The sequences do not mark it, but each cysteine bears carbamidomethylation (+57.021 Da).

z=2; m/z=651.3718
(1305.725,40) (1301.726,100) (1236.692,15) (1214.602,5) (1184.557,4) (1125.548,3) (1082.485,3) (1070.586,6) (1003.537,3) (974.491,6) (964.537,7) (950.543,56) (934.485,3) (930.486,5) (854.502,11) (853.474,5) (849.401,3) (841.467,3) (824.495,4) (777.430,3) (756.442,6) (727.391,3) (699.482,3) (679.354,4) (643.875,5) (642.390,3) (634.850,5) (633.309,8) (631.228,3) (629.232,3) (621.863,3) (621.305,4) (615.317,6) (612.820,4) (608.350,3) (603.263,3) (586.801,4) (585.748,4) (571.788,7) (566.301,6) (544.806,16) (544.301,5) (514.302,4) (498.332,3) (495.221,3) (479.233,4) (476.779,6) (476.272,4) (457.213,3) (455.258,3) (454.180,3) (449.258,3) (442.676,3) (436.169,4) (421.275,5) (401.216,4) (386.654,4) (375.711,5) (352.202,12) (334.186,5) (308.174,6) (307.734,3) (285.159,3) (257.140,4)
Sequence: ITHPPPQAALTR
Est. probability: 90%
Modifications: none | Chemical formula: C58H96N18O16 | Monoisotopic mass: 1300.7252 Da | Precursor mass error: +3.0 ppm | Bond coverage: 4 of 11 | Measured neutral mass: 1300.729 Da | Order not shown by the fragments: I1-T2, P6-R12
Annotation: b3-H2O at 334.186, b3 at 352.202, b4 at 449.258, y5-NH3 at 514.302, y10²⁺ at 544.301, y7 at 756.442, y8 at 853.474, y9 at 950.543, y10-NH3 at 1070.586

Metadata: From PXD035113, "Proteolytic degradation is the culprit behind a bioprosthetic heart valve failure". The biological source of the sample is Homo sapiens. The peptides come from proteins digested with trypsin. Instrument: maXis.